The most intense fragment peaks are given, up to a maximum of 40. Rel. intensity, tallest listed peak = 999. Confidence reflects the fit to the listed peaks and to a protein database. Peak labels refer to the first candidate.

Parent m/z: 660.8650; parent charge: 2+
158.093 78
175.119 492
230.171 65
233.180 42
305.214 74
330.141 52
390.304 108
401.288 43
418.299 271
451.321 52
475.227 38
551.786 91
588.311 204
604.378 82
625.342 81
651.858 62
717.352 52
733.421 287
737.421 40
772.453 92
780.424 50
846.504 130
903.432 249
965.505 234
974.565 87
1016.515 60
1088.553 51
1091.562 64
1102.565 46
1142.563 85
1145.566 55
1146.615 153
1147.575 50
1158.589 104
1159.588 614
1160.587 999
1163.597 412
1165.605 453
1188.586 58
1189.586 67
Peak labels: {"175.119": "y1", "733.421": "b3", "418.299": "b1", "903.432": "y7", "588.311": "y5", "1146.615": "b7", "846.504": "b4", "390.304": "a1", "974.565": "b5", "604.378": "b2", "158.093": "y1-17", "305.214": "tag ion", "651.858": "parent-18(2+)", "717.352": "y6", "330.141": "y3-17", "475.227": "y4"}
Proposed peptide: (tmtpro)-LWELQGDR
Confidence: confident, 99%
Runners-up: none in contention
Chemical formula: C53[13C]7H94N14[15N]2O17 | Calculated monoisotopic mass: 1319.7158 Da | Precursor mass error: -0.3 ppm | Share of listed intensity explained: 38% | Source protein: UMP-CMP kinase 2, mitochondrial (Cmpk2, Q3U5Q7) | Taxon: Mus musculus | Measured neutral mass: 1319.715 Da | Order not shown by the fragments: G6-D7

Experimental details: Taxonomy: Mus musculus. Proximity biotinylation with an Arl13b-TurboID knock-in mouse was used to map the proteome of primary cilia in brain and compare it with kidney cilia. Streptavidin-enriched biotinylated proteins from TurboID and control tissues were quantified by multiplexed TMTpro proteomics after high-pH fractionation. Sample conditions: extract: streptavidin-enriched biotinylated proteins; fraction: fraction 6. enzyme=trypsin. The experiment used HCD for fragmentation.